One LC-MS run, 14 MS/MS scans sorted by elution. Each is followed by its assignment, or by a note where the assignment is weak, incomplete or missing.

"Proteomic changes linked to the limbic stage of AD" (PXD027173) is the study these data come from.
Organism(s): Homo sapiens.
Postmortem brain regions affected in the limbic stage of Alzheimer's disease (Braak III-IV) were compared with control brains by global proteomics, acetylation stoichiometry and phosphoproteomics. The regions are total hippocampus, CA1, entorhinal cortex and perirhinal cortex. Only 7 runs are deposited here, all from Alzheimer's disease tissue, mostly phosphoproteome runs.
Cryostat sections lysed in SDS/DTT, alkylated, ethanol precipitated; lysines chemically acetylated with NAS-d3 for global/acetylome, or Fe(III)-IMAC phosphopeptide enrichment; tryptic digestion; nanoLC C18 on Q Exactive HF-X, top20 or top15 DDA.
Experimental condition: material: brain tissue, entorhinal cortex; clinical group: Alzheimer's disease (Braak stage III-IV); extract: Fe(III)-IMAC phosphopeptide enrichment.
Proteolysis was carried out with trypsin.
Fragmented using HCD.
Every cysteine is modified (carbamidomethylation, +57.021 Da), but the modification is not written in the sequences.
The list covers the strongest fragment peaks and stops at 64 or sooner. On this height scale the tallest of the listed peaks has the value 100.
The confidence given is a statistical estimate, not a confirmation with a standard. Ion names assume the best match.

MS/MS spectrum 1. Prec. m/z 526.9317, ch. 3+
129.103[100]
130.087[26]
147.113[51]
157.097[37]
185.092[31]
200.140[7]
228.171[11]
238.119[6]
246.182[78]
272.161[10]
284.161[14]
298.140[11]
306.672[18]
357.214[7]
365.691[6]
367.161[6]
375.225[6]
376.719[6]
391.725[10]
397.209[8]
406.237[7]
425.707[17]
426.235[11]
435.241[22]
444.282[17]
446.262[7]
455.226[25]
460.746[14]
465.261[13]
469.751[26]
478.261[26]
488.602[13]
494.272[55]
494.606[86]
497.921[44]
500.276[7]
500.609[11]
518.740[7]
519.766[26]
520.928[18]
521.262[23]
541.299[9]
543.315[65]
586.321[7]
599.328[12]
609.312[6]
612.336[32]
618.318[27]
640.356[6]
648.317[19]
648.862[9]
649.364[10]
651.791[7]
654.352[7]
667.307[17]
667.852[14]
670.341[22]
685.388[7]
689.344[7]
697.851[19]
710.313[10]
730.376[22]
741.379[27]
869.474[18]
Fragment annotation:
147.113	y1 +K
246.182	y2 +V
375.225	y3 +E
446.262	y4 +A
543.315	y5 +P
272.161	y5++
710.313	y6 +S[Phospho]
455.226	y8++ +AK
648.317	y11++ +KEE
697.851	y12++ +V
497.921	y13+++ +P
185.092	b2 +SP
284.161	b3 +V
541.299	b5 +KE
670.341	b6 +E
741.379	b7 +A
869.474	b8 +K
435.241	b8++
518.740	b9++ +S[Phospho]
667.307	b12++ +PAE
129.103	y1-H2O
130.087	y1-NH3
228.171	y2-H2O
357.214	y3-H2O
612.336	y6-H3PO4
306.672	y6-H3PO4++
406.237	y8-H3PO4++
599.328	y11-H3PO4++
648.862	y12-H3PO4++
689.344	y12-NH3++
426.235	b8-H2O++
469.751	b9-H3PO4++
618.318	b12-H3PO4++
667.852	b13-H3PO4++
157.097	a2
494.272	precursor-H3PO4+++
520.928	precursor-H2O+++
521.262	precursor-NH3+++
200.140	internal-AK
298.140	internal-PAE
397.209	internal-PAEV
494.606	precursor-H3PO4+++ isotope
649.364	y12-H3PO4++ isotope
Peptide call: SPVKEEAKS[Phospho]PAEVK
P(correct): 99%
Modified residues: phosphorylation on S9
Elemental formula: C65H112N17O26P
Calculated monoisotopic mass: 1577.7702 Da
Precursor error: +1.9 ppm
Taxon: Homo sapiens
Observed mass: 1577.773 Da
Residues whose order the peaks leave open: K4-E5

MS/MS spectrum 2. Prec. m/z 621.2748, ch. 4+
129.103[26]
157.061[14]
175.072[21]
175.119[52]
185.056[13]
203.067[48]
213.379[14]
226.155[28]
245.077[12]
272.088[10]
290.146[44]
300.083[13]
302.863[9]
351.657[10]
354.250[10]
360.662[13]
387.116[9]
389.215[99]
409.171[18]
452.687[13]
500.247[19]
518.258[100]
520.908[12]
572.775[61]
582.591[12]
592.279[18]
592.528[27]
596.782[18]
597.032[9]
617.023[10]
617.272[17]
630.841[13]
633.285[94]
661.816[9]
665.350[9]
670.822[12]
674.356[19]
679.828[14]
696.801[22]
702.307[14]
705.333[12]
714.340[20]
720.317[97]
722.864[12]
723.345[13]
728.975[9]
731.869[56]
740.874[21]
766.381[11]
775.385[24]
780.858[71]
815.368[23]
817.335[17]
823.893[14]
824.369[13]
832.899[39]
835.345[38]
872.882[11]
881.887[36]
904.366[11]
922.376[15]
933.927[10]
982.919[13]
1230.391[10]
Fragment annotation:
175.119	y1 +R
290.146	y2 +D
389.215	y3 +V
518.258	y4 +E
633.285	y5 +D
720.317	y6 +S
360.662	y6++
835.345	y7 +D
922.376	y8 +S
226.155	b2 +KP
354.250	b3 +K
679.828	b12++
723.345	b13++ +S
780.858	b14++ +D
520.908	b14+++
824.369	b15++ +S
881.887	b16++ +D
617.272	b17+++ +S
982.919	b18++ +D
500.247	y4-H2O
702.307	y6-H2O
351.657	y6-H2O++
817.335	y7-H2O
409.171	y7-H2O++
904.366	y8-H2O
452.687	y8-H2O++
630.841	b12-H3PO4++
670.822	b12-H2O++
674.356	b13-H3PO4++
714.340	b13-H2O++
731.869	b14-H3PO4++
775.385	b15-H3PO4++
815.368	b15-H2O++
832.899	b16-H3PO4++
872.882	b16-H2O++
933.927	b18-H3PO4++
596.782	precursor-H3PO4++++
617.023	precursor-NH3++++
157.061	internal-SS-H2O
175.072	internal-SS
185.056	internal-SD-H2O
203.067	internal-SD
245.077	internal-DE
597.032	precursor-H3PO4++++ isotope
Peptide call: KPKPERPPS[Phospho]SSSSDSDSDEVDR
P(correct): 35%
Not ruled out: KPKPERPPSS[Phospho]SSSDSDSDEVDR 35%; KPKPERPPSSS[Phospho]SSDSDSDEVDR 20%; KPKPERPPSSSS[Phospho]SDSDSDEVDR 10%
The site of the modification is ambiguous.
Taxon: Homo sapiens
Observed mass: 2481.070 Da

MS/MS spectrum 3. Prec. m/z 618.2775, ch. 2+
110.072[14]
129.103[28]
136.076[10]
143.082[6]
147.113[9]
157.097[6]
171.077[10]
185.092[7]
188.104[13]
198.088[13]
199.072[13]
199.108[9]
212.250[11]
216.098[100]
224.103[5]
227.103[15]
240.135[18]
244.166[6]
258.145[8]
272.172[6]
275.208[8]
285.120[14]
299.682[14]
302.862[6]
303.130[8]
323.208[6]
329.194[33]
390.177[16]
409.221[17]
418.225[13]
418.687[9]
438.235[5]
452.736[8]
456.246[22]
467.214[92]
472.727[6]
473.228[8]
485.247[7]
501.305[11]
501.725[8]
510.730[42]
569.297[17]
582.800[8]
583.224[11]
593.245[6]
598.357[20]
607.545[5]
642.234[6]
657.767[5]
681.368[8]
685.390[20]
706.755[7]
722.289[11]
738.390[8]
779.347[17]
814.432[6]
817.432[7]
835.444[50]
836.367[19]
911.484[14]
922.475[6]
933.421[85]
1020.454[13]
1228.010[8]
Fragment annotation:
329.194	y3 +PGR
583.224	y5 +SS[Phospho]
779.347	y7 +PV
390.177	y7++
836.367	y8 +G
418.687	y8++
933.421	y9 +P
467.214	y9++
1020.454	y10 +S
510.730	y10++
216.098	b2 +NT
303.130	b3 +S
485.247	y5-H3PO4
681.368	y7-H3PO4
738.390	y8-H3PO4
835.444	y9-H3PO4
418.225	y9-H3PO4++
922.475	y10-H3PO4
501.725	y10-H2O++
198.088	b2-H2O
199.072	b2-NH3
285.120	b3-H2O
188.104	a2
157.097	internal-SP-CO
185.092	internal-SP
438.235	internal-PGPVS
Peptide call: NTSPGPVSS[Phospho]PGR
P(correct): 75%
Not ruled out: NTSPGPVS[Phospho]SPGR 25%
The site of the modification is ambiguous.
Taxon: Homo sapiens
Observed mass: 1234.540 Da

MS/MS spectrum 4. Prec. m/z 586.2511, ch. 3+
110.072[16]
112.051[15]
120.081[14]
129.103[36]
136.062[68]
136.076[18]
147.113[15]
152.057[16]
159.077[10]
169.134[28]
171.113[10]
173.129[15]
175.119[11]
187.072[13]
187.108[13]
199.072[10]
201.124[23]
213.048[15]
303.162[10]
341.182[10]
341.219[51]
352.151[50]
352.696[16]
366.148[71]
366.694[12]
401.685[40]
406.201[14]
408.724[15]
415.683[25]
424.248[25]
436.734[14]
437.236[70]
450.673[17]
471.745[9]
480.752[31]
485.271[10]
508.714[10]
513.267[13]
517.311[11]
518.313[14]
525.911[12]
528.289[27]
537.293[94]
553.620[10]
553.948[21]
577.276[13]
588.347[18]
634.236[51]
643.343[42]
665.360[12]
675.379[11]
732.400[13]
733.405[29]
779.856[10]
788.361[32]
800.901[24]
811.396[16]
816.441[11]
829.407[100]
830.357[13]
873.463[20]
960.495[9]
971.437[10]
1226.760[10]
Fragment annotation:
147.113	y1 +K
341.219	y3 +PP
171.113	y3++
485.271	y5 +GS
643.343	y7 +GT
829.407	y9 +GE
513.267	y11++ +PV
129.103	y1-H2O
811.396	y9-H2O
406.201	y9-H2O++
634.236	b6-H3PO4
366.148	b7-H3PO4++
830.357	b8-H3PO4
415.683	b8-H3PO4++
508.714	b10-H3PO4++
Peptide call: SRS[Phospho]PGS[Phospho]PVGEGTGSPPK
P(correct): 50%
Not ruled out: S[Phospho]RSPGS[Phospho]PVGEGTGSPPK 20%; S[Phospho]RS[Phospho]PGSPVGEGTGSPPK 20%
The site of the modification is ambiguous.
Taxon: Homo sapiens
Observed mass: 1755.731 Da

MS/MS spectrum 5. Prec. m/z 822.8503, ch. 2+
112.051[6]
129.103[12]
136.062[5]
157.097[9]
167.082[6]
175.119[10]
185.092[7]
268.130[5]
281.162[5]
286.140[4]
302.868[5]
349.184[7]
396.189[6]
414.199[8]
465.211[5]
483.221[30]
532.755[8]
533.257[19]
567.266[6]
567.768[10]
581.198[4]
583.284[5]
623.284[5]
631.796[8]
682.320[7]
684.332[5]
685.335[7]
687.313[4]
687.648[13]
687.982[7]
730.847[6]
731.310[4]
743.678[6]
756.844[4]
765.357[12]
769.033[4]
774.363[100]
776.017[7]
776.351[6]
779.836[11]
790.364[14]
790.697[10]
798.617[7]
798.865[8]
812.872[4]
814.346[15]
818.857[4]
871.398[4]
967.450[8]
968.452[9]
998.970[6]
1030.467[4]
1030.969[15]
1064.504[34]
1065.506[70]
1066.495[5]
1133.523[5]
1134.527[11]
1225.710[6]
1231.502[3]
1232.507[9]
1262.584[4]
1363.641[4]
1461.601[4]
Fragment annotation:
175.119	y1 +R
349.184	y3 +SS
583.284	y5 +SF
684.332	y6 +T
967.450	y9 +PAD
1064.504	y10 +P
532.755	y10++
1231.502	y11 +S[Phospho]
185.092	b2 +SP
286.140	b3 +T
414.199	b4 +Q
581.198	b5 +S[Phospho]
1133.523	y11-H3PO4
567.266	y11-H3PO4++
167.082	b2-H2O
268.130	b3-H2O
396.189	b4-H2O
483.221	b5-H3PO4
157.097	a2
968.452	y9 isotope
Peptide call: SPTQS[Phospho]PPADTSFSSR
P(correct): 99%
Modified residues: phosphorylation on S5
Elemental formula: C65H102N19O29P
Calculated monoisotopic mass: 1643.6828 Da
Precursor error: +1.9 ppm
Taxon: Homo sapiens
Observed mass: 1643.686 Da
Residues whose order the peaks leave open: S1-P2, P7-D9, S11-F12

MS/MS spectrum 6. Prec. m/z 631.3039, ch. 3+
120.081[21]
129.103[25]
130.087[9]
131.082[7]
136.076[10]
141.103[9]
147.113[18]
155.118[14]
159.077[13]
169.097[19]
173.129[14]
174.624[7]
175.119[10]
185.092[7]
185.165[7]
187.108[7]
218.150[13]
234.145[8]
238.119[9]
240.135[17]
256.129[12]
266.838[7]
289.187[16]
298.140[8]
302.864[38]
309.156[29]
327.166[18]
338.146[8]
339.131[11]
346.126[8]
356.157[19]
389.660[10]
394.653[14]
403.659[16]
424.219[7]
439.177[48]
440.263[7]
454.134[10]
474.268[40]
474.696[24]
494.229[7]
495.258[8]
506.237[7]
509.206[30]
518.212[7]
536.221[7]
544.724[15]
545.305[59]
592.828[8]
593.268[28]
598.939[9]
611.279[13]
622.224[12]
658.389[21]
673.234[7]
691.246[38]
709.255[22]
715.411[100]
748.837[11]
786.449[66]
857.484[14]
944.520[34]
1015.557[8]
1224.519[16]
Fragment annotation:
147.113	y1 +K
218.150	y2 +A
289.187	y3 +A
474.268	y5 +GQ
545.305	y6 +A
658.389	y7 +L
715.411	y8 +G
786.449	y9 +A
857.484	y10 +A
944.520	y11 +S
1015.557	y12 +A
454.134	b4
622.224	b6 +PA
709.255	b7 +S
129.103	y1-H2O
130.087	y1-NH3
356.157	b4-H3PO4
611.279	b7-H3PO4
691.246	b7-H2O
131.082	internal-SA-CO
141.103	internal-AP-CO
159.077	internal-SA
169.097	internal-AP
185.092	internal-SP
238.119	internal-SAP-H2O
240.135	internal-APA
256.129	internal-SAP
327.166	internal-SAPA
424.219	internal-PASPA
495.258	internal-PASPAA
Peptide call: QS[Phospho]SAPASPAASAAGLAGQAAK
P(correct): 55%
Not ruled out: QSS[Phospho]APASPAASAAGLAGQAAK 40%
The site of the modification is ambiguous.
Observed mass: 1890.890 Da

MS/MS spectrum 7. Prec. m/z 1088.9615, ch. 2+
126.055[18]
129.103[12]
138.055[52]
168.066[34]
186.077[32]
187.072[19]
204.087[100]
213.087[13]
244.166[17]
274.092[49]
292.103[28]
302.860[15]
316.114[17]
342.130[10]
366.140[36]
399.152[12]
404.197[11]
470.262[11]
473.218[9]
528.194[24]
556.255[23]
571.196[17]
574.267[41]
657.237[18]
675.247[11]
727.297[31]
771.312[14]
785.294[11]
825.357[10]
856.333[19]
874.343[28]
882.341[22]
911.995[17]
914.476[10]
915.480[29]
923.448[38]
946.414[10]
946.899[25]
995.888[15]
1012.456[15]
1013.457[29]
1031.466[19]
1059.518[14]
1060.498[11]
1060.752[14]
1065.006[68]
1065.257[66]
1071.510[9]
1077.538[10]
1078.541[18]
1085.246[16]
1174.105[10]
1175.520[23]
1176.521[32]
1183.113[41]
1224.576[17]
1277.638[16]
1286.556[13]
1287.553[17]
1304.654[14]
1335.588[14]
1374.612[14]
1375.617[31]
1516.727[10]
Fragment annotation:
244.166	y2 +PK
404.197	y3 +C
571.196	y4 +S[Phospho]
771.312	y6 +VT
1012.456	y8 +LQ
1175.520	y9 +Y
1374.612	y11 +AQ
675.247	b6
874.343	b8 +QA
129.103	y1-H2O
473.218	y4-H3PO4
574.267	y5-H3PO4
882.341	y7-NH3
914.476	y8-H3PO4
1077.538	y9-H3PO4
1286.556	y10-NH3
213.087	b2-H2O
342.130	b3-H2O
399.152	b4-H2O
528.194	b5-H2O
657.237	b6-H2O
785.294	b7-H2O
856.333	b8-H2O
316.114	internal-EGE
1176.521	y9 isotope
1287.553	y10-NH3 isotope
Peptide call: ETEGEEQAQYLQVTS[Phospho]CPK
P(correct): 99%
Modified residues: phosphorylation on S15
Elemental formula: C87H138N23O38PS
Calculated monoisotopic mass: 2175.9031 Da
Precursor error: +2.4 ppm
Taxon: Homo sapiens
Observed mass: 2175.908 Da
Residues whose order the peaks leave open: E1-E6, L11-Q12, V13-T14, P17-K18

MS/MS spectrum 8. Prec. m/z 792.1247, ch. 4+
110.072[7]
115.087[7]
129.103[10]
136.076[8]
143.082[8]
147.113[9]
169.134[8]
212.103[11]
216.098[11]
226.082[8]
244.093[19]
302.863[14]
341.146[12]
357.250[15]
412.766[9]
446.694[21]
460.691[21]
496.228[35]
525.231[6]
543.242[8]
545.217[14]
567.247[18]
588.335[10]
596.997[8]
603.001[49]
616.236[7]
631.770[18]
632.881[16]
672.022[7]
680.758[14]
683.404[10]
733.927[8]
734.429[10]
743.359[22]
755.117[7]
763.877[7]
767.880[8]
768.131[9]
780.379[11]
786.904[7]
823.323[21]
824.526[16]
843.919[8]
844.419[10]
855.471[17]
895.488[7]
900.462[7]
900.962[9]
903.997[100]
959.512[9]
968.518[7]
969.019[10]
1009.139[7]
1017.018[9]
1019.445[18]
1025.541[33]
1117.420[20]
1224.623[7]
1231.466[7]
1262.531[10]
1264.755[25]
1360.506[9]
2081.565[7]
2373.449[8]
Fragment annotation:
147.113	y1 +K
357.250	y3 +PL
824.526	y7
412.766	y7++
1264.755	y11
632.881	y11++
683.404	y12++ +T
733.927	y13++ +T
855.471	y15++ +NE
903.997	y16++ +P
603.001	y16+++
968.518	y17++ +E
1025.541	y18++ +N
129.103	y1-H2O
895.488	y16-NH3++
959.512	y17-H2O++
1017.018	y18-NH3++
341.146	internal-NEP
543.242	internal-PNETT
110.072	immonium H
734.429	y13++ isotope
969.019	y17++ isotope
Peptide call: VTNHEDGS[Phospho]PVNEPNETTPLTEPEKLPLK
P(correct): 90%
Modified residues: phosphorylation on S8
Elemental formula: C133H214N35O52P
Calculated monoisotopic mass: 3164.4915 Da
Precursor error: -6.9 ppm
Observed mass: 3164.470 Da
Residues whose order the peaks leave open: V1-V10, N14-E15, P18-E21, P22-L25, P26-L27

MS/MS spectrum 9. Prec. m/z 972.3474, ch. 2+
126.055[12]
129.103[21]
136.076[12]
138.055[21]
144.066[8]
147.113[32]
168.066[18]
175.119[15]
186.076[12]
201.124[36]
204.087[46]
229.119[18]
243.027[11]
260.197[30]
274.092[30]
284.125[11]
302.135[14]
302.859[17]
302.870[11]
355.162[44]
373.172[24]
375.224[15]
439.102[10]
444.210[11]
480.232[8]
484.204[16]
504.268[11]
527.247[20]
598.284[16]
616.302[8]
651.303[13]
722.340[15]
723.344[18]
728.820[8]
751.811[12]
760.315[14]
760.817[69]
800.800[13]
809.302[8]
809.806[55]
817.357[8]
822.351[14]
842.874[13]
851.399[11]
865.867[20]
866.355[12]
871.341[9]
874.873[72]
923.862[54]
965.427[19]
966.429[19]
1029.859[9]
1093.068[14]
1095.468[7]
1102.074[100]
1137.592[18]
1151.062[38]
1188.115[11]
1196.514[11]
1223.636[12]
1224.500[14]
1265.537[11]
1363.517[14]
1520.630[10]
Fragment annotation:
147.113	y1 +K
260.197	y2 +I
375.224	y3 +D
504.268	y4 +E
651.303	y5 +M[Oxidation]
722.340	y6 +A
965.427	y8 +DQ
229.119	b2 +DI
373.172	b4 +GS
129.103	y1-H2O
809.302	y14-H3PO4++
355.162	b4-H2O
484.204	b5-H2O
201.124	a2
966.429	y8 isotope
Peptide call: DIGSES[Phospho]T[Phospho]EDQAM[Oxidation]EDIK
P(correct): 60%
Not ruled out: DIGS[Phospho]ES[Phospho]TEDQAM[Oxidation]EDIK 25%; DIGS[Phospho]EST[Phospho]EDQAM[Oxidation]EDIK 15%
The site of the modification is ambiguous.
Taxon: Bos taurus
Observed mass: 1942.680 Da

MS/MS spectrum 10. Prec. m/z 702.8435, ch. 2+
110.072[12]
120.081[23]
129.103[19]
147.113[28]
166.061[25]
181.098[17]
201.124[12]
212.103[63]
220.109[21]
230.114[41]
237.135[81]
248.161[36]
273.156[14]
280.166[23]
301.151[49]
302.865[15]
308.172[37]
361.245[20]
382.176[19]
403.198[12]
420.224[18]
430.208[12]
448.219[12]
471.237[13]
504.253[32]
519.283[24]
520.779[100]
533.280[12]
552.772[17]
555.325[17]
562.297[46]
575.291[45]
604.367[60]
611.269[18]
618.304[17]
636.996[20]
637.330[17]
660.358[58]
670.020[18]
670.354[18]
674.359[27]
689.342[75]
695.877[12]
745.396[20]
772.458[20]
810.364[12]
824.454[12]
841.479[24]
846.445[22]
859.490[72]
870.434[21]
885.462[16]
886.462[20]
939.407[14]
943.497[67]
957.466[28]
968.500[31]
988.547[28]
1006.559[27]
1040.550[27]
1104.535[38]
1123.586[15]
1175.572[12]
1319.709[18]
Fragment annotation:
147.113	y1 +K
248.161	y2 +T
361.245	y3 +I
604.367	y6 +GSV
870.434	y8 +S[Phospho]V
957.466	y9 +S
1104.535	y10 +F
552.772	y10++
1175.572	y11 +A
230.114	b3 +ASA
301.151	b4 +A
448.219	b5 +F
129.103	y1-H2O
772.458	y8-H3PO4
859.490	y9-H3PO4
1006.559	y10-H3PO4
212.103	b3-H2O
430.208	b5-H2O
273.156	a4
420.224	a5
120.081	immonium F
Peptide call: ASAAFSS[Phospho]VGSVITK
P(correct): 98%
Modified residues: phosphorylation on S7
Elemental formula: C58H98N15O23P
Calculated monoisotopic mass: 1403.6698 Da
Precursor error: +1.9 ppm
Taxon: Homo sapiens
Observed mass: 1403.672 Da
Residues whose order the peaks leave open: A1-A3, S7-V8, G9-V11

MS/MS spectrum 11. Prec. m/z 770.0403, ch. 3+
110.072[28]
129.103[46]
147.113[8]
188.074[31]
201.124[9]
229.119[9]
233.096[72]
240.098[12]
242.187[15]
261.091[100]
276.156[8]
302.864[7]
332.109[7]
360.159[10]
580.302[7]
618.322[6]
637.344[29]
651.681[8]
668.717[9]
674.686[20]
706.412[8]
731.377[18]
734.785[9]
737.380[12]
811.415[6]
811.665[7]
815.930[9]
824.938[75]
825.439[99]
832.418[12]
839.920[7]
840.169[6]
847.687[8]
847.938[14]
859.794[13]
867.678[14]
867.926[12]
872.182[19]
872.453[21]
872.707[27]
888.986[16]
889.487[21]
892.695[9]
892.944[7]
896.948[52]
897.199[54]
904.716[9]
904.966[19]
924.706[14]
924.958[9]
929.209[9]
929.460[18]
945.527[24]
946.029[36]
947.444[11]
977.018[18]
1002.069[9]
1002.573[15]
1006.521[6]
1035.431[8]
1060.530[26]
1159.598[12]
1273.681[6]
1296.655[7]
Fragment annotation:
147.113	y1 +K
1006.521	y9
1273.681	y12 +PGL
637.344	y12++
977.018	y18++
651.681	y18+++
1035.431	b9
129.103	y1-H2O
242.187	y2-H2O
1159.598	y11-NH3
580.302	y11-NH3++
737.380	precursor-H3PO4+++
110.072	immonium H
Peptide call: S[Phospho]TSPGKYPHPGLADFADNLIK
P(correct): 30%
Not ruled out: STS[Phospho]PGKYPHPGLADFADNLIK 25%; something unlisted 45%
The site of the modification is ambiguous.
Observed mass: 2307.099 Da

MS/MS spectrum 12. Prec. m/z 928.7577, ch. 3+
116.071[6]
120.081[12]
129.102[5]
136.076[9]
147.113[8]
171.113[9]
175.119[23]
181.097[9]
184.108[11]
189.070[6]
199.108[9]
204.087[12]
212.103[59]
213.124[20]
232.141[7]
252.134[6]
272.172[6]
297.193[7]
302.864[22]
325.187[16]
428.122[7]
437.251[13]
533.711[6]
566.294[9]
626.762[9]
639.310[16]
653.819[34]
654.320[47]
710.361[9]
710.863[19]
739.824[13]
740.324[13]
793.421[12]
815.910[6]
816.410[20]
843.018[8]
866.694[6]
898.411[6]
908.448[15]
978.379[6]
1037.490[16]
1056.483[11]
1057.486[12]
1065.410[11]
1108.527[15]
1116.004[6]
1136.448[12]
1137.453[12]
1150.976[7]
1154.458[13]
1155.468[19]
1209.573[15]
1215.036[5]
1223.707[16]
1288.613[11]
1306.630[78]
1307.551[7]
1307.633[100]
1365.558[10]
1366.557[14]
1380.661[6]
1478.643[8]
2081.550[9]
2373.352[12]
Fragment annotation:
175.119	y1 +R
437.251	y3 +YV
566.294	y4 +E
793.421	y6 +NL
908.448	y7 +D
1037.490	y8 +E
1108.527	y9 +A
1209.573	y10 +T
1306.630	y11 +P
653.819	y11++
710.361	y12++ +L
815.910	y14++ +PN
428.122	b3 +YPS[Phospho]
1154.458	b11
1365.558	b13 +PN
1478.643	b14 +L
1288.613	y11-H2O
898.411	b9-H3PO4
978.379	b9-H2O
1065.410	b10-H2O
1056.483	b11-H3PO4
1136.448	b11-H2O
1380.661	b14-H3PO4
325.187	internal-PNL
136.076	immonium Y
654.320	y11++ isotope
1057.486	b11-H3PO4 isotope
1137.453	b11-H2O isotope
1155.468	b11 isotope
1307.633	y11 isotope
1366.557	b13 isotope
Peptide call: YPS[Phospho]PPMGSVSAPNLPTAEDNLEYVR
P(correct): 98%
Modified residues: phosphorylation on S3
Elemental formula: C119H183N30O43PS
Calculated monoisotopic mass: 2783.2514 Da
Precursor error: -0.0 ppm
Taxon: Homo sapiens
Observed mass: 2783.251 Da
Residues whose order the peaks leave open: Y1-S3, P4-A11, P12-N13, N20-L21, Y23-V24

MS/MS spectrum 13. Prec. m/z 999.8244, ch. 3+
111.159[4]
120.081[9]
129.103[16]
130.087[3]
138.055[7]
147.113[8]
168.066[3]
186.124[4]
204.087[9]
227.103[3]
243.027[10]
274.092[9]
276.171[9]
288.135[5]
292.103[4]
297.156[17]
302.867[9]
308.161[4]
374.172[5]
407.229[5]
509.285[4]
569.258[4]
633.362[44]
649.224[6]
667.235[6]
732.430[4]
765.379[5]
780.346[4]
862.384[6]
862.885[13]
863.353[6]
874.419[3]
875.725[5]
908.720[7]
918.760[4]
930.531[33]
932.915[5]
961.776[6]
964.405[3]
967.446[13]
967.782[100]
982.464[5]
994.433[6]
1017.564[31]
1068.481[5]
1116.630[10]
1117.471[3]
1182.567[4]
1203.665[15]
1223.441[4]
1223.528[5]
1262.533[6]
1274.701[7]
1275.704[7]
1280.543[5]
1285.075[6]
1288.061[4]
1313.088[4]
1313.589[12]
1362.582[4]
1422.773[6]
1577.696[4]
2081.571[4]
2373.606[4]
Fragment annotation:
147.113	y1 +K
633.362	y5
732.430	y6 +V
930.531	y8 +PT
1017.564	y9 +S
509.285	y9++
1116.630	y10 +V
1203.665	y11 +S
1274.701	y12 +A
667.235	b6
863.353	b8 +PV
964.405	b9 +T
1280.543	b12 +TNT
129.103	y1-H2O
130.087	y1-NH3
569.258	b6-H3PO4
649.224	b6-H2O
765.379	b8-H3PO4
1182.567	b12-H3PO4
1262.533	b12-H2O
297.156	internal-PAQ
374.172	internal-PEF
120.081	immonium F
1275.704	y12 isotope
Peptide call: VSES[Phospho]PSPVTTNTPAQFASVSPTVPEFLK
P(correct): 65%
Not ruled out: VSESPS[Phospho]PVTTNTPAQFASVSPTVPEFLK 10%; VS[Phospho]ESPSPVTTNTPAQFASVSPTVPEFLK 10%
The site of the modification is ambiguous.
Taxon: Homo sapiens
Observed mass: 2996.451 Da

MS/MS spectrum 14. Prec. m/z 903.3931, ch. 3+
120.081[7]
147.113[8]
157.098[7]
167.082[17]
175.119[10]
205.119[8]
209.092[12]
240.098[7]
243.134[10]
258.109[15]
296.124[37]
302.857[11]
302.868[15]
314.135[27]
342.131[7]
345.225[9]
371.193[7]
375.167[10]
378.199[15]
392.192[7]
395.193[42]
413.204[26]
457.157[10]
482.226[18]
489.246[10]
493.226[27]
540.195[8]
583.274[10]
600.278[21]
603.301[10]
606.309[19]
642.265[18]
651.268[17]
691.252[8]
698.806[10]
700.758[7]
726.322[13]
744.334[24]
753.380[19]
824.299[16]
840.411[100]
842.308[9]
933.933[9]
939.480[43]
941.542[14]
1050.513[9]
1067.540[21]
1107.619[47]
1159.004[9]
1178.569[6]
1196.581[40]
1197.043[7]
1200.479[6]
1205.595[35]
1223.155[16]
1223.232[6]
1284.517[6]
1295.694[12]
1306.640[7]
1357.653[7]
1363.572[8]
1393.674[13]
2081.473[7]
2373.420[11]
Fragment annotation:
147.113	y1 +K
378.199	y4 +SSG
493.226	y5 +D
606.309	y6 +L
753.380	y7 +F
840.411	y8 +S
939.480	y9 +V
1067.540	y10 +Q
1196.581	y11 +E
933.933	y17++
209.092	b2 +[Gln->pyro-Glu]-QP
842.308	b8
1050.513	y10-NH3
1178.569	y11-H2O
1393.674	y13-NH3
375.167	b4-H3PO4
600.278	b6-H3PO4
744.334	b8-H3PO4
824.299	b8-H2O
1200.479	b12-H3PO4
240.098	internal-EQ-H2O
243.134	internal-LE
258.109	internal-EQ
296.124	internal-SPE-H2O
314.135	internal-SPE
342.131	internal-PED
371.193	internal-LEQ
457.157	internal-PEDD
120.081	immonium F
Peptide call: [Gln->pyro-Glu]-QPPS[Phospho]PQGSPEDDTLEQVSFLDSSGK
P(correct): 95%
Modified residues: cyclisation to pyroglutamate on the N-terminus and phosphorylation on S4
Elemental formula: C112H171N28O48P
Calculated monoisotopic mass: 2707.1538 Da
Precursor error: +1.3 ppm
Taxon: Homo sapiens
Observed mass: 2707.157 Da
Residues whose order the peaks leave open: Q1-P2, P3-S8, P9-L14, S22-G24